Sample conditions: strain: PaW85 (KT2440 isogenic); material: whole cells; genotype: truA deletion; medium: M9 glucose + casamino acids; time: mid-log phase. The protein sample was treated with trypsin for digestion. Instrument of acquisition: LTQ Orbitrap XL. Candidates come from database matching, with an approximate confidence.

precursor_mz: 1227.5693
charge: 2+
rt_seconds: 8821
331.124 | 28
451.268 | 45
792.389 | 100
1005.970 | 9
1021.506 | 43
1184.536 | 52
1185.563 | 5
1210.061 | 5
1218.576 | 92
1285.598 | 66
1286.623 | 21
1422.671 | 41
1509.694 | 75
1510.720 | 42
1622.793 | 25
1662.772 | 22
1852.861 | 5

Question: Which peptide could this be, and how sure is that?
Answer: SENLSATELSHTYTQPEDYIR, probability 99%

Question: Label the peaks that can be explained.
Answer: y6 792.389, precursor-H2O(2+) 1218.576, y12 1509.694, y10 1285.598, y9 1184.536, y3 451.268, y8 1021.506, y11 1422.671, b3 331.124, y13 1622.793, b15 1662.772, y17(2+) 1005.970, y15 1852.861

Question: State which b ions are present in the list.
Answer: b3 and b15.